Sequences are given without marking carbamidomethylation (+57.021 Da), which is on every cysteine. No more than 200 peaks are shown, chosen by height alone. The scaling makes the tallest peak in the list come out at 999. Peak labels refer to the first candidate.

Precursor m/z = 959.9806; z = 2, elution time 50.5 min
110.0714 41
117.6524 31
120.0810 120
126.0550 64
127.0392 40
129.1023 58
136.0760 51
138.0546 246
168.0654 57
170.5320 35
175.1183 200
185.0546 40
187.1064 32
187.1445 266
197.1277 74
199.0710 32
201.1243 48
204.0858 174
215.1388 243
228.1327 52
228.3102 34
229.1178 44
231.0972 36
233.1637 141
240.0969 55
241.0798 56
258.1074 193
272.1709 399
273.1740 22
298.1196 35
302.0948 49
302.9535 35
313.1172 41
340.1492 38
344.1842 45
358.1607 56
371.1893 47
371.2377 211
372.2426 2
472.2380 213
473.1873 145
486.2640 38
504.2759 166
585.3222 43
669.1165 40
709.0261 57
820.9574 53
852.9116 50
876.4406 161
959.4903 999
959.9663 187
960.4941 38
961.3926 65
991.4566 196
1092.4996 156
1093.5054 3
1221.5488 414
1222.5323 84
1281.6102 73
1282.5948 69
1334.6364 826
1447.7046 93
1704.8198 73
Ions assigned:
175.1183,y1
187.1445,a2
197.1277,b2-H2O
201.1243,int(SL)
215.1388,b2
231.0972,int(ET)
240.0969,int(EQ-H2O)
258.1074,int(EQ)
344.1842,b3
371.1893,int(IEQ)
472.2380,b4
486.2640,y4-H2O
504.2759,y4
585.3222,b5
852.9116,y14(2+)
876.4406,y7
991.4566,y8
1092.4996,y9
1093.5054,y9 iso1
1221.5488,y10
1334.6364,y11
1447.7046,y12
1704.8198,y14
Rank 1: TIEQILETDKEDESLR, 0.99
Calculated monoisotopic mass: 1917.9531 Da
Precursor mass error: -3.4 ppm
Explained intensity: 47%
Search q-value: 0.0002
Protein: Rho GDP-dissociation inhibitor 3 (LOC409741, A0A7M7MP93)
Measured neutral mass: 1917.947 Da

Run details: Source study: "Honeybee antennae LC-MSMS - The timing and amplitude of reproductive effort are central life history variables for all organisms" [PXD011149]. Taxon: Apis mellifera. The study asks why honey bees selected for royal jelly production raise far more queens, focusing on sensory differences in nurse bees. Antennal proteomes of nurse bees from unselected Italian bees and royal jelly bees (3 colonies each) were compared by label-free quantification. The digesting enzyme was trypsin. Measured on Q Exactive.